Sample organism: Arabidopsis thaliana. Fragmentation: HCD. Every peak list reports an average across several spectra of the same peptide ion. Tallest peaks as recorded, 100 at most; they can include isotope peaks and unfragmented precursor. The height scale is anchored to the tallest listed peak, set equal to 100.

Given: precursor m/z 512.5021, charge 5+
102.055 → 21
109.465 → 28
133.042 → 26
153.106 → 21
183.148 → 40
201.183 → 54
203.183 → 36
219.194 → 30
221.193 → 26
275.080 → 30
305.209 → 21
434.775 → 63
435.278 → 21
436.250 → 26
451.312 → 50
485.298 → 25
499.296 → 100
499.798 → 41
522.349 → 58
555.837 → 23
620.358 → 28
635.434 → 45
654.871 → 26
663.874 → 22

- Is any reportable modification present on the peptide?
  Yes. Modification(s): an iTRAQ 8-plex tag on the N-terminus, an iTRAQ 8-plex tag on K2, carbamidomethylation on C8 and an iTRAQ 8-plex tag on K14.

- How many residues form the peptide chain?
  It contains 14 residues.

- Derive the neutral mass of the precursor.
  M = (m/z − 1.00728) × 5 = 2557.474 Da.

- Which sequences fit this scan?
  - (+304.21)-MK(+304.21)ELESIC(+57.02)NPIIAK(+304.21)	99%

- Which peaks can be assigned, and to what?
  - Imm-E, 102.055
- Imm-C(cam), 133.042
- int. C(+57.02)N, 275.080
- whole tag, 305.209
- b2++, 434.775
- b2++ isotope, 435.278
- b1+, 436.250
- y1+, 451.312
- b3++, 499.296
- b3++ isotope, 499.798
- y2+, 522.349
- b4++, 555.837
- b5++, 620.358
- y3+, 635.434
- b6-H2O++, 654.871
- b6++, 663.874